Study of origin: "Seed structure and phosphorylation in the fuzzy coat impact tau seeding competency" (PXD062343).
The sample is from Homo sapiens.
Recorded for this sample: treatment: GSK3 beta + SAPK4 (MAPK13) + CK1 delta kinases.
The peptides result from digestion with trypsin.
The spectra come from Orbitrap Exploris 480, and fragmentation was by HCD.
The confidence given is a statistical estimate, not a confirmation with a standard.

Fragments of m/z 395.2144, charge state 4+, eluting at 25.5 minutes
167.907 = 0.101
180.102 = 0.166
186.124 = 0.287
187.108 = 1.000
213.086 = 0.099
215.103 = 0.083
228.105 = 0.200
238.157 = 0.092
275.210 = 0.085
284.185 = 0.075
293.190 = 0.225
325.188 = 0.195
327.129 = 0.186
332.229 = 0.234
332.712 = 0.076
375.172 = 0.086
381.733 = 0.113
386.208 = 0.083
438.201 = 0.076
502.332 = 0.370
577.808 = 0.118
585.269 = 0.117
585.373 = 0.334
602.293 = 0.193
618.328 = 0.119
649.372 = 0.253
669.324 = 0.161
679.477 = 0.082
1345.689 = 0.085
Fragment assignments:
186.124 → internal-GK
187.108 → a2
213.086 → internal-PD
215.103 → b2
275.210 → y2
293.190 → y6-CH4SO^2
325.188 → y6^2
327.129 → internal-PDN
332.229 → y3
375.172 → internal-M[Oxidation]GLG
381.733 → y7^2
502.332 → y5
585.373 → y6-CH4SO
618.328 → y11^2
649.372 → y6
669.324 → b6
Best candidate: DVKPDNFLM[Oxidation]GLGKK
Est. probability: 0.99
Backbone bonds with an ion: 8 of 13
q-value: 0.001
Measured neutral mass: 1576.828 Da
Residues whose order the peaks leave open: D1-V2, P4-N6, G10-L11